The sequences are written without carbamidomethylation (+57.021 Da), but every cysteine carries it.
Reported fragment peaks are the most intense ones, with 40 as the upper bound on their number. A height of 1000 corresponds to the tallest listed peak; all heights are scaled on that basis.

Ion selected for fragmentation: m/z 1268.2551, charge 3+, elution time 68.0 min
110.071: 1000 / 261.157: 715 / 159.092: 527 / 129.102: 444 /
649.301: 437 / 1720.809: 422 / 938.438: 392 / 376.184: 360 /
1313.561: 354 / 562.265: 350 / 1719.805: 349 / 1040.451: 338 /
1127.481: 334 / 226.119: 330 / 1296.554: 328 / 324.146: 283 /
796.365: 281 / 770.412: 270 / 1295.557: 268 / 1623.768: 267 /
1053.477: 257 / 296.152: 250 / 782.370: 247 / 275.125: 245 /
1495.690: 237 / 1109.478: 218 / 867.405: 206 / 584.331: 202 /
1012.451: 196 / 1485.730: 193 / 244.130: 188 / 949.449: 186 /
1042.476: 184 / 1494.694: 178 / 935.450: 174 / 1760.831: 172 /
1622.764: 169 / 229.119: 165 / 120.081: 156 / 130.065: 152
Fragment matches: {"y2": 261.157, "y3": 376.184, "y4": 562.265, "y5": 649.301, "y6": 796.365, "y7": 867.405, "y8": 938.438, "y9": 1053.477, "y14": 1494.694, "y16": 1719.805, "b2": 229.119, "b9": 1040.451, "b10": 1127.481, "b11": 1313.561, "b14": 1622.764, "y1-H2O": 129.102, "y2-NH3": 244.130, "b10-H2O": 1109.478, "b11-H2O": 1295.557, "a9": 1012.451, "internal-PQ": 226.119, "internal-HH": 275.125, "internal-WH-CO": 296.152, "internal-WH": 324.146, "internal-PIVHH": 584.331, "internal-PIVHHW": 770.412, "imm H": 110.071, "imm F": 120.081, "imm W": 159.092, "b11-H2O+i": 1296.554, "y14+i": 1495.690, "b14+i": 1623.768, "y16+i": 1720.809}
Peptide matches:
1. LDTSQDGWHSWPIVHHWPQGPSTVDAAFSWDNK selected as M+1 (prob. 90%)
Elemental formula: C174H237N47O51
Intensity explained: 89%
Cleavages seen: 15 of 32
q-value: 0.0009
From protein: Hemopexin (HPX, A0A6J2C3G1)
Location: 286-318
Taxon: Zalophus californianus

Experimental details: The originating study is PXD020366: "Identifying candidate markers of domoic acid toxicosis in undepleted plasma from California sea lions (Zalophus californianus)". Source species: Zalophus californianus. Sample details: material: plasma, undepleted. The proteins had been digested by trypsin. Spectra from Orbitrap Fusion Lumos.